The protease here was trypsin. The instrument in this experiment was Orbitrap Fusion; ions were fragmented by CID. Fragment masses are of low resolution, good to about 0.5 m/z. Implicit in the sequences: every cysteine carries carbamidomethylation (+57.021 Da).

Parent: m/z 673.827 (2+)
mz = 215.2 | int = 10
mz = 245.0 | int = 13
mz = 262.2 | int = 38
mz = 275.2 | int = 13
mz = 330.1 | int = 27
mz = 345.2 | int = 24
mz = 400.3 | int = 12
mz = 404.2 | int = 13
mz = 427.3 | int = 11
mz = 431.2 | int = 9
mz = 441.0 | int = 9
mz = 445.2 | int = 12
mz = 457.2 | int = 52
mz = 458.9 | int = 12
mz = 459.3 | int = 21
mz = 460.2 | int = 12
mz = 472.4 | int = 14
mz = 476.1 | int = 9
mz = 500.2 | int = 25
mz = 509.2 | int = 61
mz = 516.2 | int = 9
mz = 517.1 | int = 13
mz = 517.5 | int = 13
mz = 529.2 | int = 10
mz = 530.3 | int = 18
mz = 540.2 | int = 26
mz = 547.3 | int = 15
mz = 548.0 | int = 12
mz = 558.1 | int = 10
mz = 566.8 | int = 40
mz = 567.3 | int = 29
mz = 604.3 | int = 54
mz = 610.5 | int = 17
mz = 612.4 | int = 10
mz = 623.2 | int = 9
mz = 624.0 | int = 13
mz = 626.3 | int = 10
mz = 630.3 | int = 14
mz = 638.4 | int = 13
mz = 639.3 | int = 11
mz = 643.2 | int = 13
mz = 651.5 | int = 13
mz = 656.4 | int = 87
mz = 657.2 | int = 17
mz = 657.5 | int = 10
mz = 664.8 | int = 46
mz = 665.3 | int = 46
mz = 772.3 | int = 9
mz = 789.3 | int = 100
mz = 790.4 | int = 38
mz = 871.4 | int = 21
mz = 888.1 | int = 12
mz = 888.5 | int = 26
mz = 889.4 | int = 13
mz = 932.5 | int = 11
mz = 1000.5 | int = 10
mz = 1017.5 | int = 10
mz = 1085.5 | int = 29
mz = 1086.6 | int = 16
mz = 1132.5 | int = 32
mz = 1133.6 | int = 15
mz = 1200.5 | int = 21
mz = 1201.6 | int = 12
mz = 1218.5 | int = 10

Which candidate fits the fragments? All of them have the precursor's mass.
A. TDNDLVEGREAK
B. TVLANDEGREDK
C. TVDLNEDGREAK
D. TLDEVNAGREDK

Choice D (TLDEVNAGREDK). Matches among the b and y ions: 5 for A, 7 for B, 5 for C and 17 for D.

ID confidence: high
Fragment annotation: {"215.2": "b(2)", "262.2": "y(2)", "330.1": "b(3)", "431.2": "a(4)", "459.3": "b(4)", "509.2": "y(9)(2+)", "529.2": "y(4)-H2O", "530.3": "a(5)", "540.2": "b(5)-H2O", "547.3": "y(4)", "566.8": "y(10)(2+)", "604.3": "y(5)", "664.8": "precursor-H2O(2+)", "789.3": "y(7)", "790.4": "y(7) isotope", "871.4": "y(8)-NH3", "888.5": "y(8)", "889.4": "y(8) isotope", "1017.5": "y(9)", "1085.5": "b(10)", "1086.6": "b(10) isotope", "1132.5": "y(10)", "1133.6": "y(10) isotope", "1200.5": "b(11)", "1201.6": "b(11) isotope"}